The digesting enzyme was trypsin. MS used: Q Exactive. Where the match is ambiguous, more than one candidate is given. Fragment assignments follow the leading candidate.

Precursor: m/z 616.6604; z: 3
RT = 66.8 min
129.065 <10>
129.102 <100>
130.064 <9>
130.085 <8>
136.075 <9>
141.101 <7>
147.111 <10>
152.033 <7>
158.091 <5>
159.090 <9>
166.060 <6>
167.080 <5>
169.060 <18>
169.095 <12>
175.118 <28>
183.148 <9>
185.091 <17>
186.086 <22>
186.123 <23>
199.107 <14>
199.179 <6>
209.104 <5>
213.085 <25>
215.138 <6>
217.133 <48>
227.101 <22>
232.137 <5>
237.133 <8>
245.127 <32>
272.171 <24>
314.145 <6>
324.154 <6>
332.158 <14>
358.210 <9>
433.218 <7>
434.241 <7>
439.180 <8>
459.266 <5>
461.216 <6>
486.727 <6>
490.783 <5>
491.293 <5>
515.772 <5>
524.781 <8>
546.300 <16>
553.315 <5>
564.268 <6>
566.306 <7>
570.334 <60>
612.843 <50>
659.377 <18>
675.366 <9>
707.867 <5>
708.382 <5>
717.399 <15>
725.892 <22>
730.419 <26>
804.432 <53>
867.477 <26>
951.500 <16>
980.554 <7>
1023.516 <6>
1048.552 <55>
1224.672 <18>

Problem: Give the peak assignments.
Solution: 175.118 (y1) | 459.266 (y4) | 546.300 (y5) | 659.377 (y6) | 730.419 (y7) | 867.477 (y8) | 434.241 (y8^2+) | 980.554 (y9) | 490.783 (y9^2+) | 1224.672 (y11) | 612.843 (y11^2+) | 725.892 (y13^2+) | 186.123 (b2) | 158.091 (y1-17) | 169.095 (b2-17) | 324.154 (PEP internal) | 358.210 (PFL internal) | 439.180 (PDPE internal) | 566.306 (PFLHA internal)

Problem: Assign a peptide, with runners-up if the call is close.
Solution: GKPDPEPFLHALSGLNR
Match confidence: very high
Likely co-fragmented peptide: GQPFSFPLGAGR/2 at m/z 617.32, with 186.086 (b2) | 232.137 (y2) | 570.334 (y6) | 717.399 (y7) | 804.432 (y8) | 951.500 (y9) | 1048.552 (y10)